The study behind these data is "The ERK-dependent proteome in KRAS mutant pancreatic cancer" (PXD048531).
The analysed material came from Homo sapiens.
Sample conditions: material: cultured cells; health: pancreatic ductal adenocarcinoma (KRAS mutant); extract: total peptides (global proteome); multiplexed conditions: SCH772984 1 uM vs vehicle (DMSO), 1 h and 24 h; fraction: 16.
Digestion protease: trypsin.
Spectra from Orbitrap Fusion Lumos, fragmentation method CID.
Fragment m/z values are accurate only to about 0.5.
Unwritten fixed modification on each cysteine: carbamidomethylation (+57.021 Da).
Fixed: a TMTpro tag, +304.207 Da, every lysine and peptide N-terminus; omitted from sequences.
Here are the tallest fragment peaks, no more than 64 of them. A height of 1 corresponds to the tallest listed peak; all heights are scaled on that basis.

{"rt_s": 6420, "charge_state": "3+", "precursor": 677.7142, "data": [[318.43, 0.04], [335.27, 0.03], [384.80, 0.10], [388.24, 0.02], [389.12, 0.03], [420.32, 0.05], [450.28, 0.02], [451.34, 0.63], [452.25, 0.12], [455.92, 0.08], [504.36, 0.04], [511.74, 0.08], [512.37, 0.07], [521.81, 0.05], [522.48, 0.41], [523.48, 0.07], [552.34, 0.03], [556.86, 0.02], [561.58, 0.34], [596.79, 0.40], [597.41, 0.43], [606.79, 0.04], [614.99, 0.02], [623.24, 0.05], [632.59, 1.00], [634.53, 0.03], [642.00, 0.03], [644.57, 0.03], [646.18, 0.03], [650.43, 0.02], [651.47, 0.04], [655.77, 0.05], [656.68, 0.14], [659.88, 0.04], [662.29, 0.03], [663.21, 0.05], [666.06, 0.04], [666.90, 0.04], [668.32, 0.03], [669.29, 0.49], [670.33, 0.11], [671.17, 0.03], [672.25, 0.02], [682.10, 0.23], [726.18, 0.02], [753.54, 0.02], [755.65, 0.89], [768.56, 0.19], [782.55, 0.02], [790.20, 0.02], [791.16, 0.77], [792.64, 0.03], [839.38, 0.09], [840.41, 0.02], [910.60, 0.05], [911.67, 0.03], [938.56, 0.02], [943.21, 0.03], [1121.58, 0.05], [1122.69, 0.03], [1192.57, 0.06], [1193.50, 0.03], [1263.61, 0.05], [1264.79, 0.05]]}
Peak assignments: [(384.80, "y(4)++"), (451.34, "y(1)"), (452.25, "y(1) isotope"), (455.92, "y(6)++"), (511.74, "b(6)++"), (522.48, "y(2)"), (523.48, "y(2) isotope"), (561.58, "b(7)++"), (596.79, "b(8)++"), (632.59, "b(9)++"), (662.29, "b(3)"), (669.29, "y(3)"), (670.33, "y(3) isotope"), (682.10, "b(10)++"), (755.65, "b(11)++"), (768.56, "y(4)"), (791.16, "b(12)++"), (839.38, "y(5)"), (840.41, "y(5) isotope"), (910.60, "y(6)"), (911.67, "y(6) isotope"), (1121.58, "b(7)"), (1122.69, "b(7) isotope"), (1192.57, "b(8)"), (1193.50, "b(8) isotope"), (1263.61, "b(9)"), (1264.79, "b(9) isotope")]
Suggested sequence: MLLCEAVAAVM[Oxidation]AK
Est. probability: 99%
Elemental formula: C76[13C]14H157N17[15N]4O24S3
Monoisotopic mass: 2030.1224 Da
Precursor error: -0.8 ppm
Matched intensity: 79%
Backbone bonds with an ion: 8 of 12
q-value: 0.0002
Protein match: Arginine--tRNA ligase, cytoplasmic (RARS1, P54136)
Location: 635-647
Neutral mass: 2030.121 Da